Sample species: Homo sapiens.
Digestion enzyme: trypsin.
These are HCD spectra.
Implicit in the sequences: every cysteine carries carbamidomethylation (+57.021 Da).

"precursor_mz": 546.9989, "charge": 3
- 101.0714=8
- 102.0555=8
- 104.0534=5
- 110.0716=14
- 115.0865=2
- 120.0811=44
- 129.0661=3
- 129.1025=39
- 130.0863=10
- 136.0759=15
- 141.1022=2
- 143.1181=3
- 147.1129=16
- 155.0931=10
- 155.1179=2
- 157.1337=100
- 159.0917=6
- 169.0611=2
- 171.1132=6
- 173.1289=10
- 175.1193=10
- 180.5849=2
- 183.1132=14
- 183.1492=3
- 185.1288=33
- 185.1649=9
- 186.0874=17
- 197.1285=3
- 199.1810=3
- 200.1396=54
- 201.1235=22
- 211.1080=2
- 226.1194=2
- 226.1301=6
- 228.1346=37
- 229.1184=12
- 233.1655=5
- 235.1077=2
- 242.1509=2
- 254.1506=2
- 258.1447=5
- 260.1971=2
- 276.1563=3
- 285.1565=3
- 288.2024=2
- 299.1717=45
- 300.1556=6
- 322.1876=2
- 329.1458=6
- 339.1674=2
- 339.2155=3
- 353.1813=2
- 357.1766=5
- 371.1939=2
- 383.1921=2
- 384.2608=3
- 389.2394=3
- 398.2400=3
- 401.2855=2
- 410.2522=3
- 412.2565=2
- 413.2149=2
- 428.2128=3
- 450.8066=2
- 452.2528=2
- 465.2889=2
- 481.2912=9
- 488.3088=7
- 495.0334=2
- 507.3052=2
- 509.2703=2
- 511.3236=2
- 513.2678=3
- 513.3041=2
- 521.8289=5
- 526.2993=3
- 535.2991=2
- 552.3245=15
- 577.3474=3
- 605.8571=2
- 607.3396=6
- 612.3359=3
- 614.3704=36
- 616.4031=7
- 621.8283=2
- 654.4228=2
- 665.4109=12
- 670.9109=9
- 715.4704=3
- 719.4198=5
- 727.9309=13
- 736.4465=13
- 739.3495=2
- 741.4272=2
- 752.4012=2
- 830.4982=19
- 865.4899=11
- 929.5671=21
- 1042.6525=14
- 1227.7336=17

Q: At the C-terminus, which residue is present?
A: Lysine, K.

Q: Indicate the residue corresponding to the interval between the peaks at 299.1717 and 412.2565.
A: A gap of 113.0848 fits leucine or isoleucine (L/I), residue mass 113.0841.

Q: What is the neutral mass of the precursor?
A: The neutral mass is 1637.975 Da, from (m/z − 1.00728) × 3.

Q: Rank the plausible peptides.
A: {"AINIGQLVDVKVLEK": "very strong"}

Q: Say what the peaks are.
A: 157.1337 a2, 200.1396 int(IN-28), 299.1717 b3, 129.1025 y1-18, 228.1346 int(IN), 614.3704 y11(2+), 185.1288 b2, 929.5671 y8, 830.4982 y7, 186.0874 int(GQ), 1227.7336 y11, 147.1129 y1, 1042.6525 y9, 727.9309 y13(2+), 130.0863 y1-17, 670.9109 y12(2+), 102.0555 imm(E), 101.0714 imm(Q), 488.3088 y4, 616.4031 y5, 171.1132 int(IG), 521.8289 y9(2+), 719.4198 y13-17(2+), 258.1447 y2-18, 398.2400 int(INIG), 384.2608 a4, 715.4704 y6, 143.1181 int(IG-28), 276.1563 y2, 285.1565 int(NIG), 577.3474 y10-17(2+), 389.2394 y3, 465.2889 y8(2+), 413.2149 int(NIGQ), 242.1509 int(QL), 412.2565 b4, 452.2528 b5-17, 605.8571 y11-17(2+)

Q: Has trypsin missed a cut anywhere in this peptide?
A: Missed after K11; count 1.

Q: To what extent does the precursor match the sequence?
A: Against the calculated m/z of 546.9978, the error is +2.0 ppm.

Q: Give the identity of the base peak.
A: m/z 157.1337 is assigned as a2, that is, the first 2 residues (AI), charge 1+, minus CO.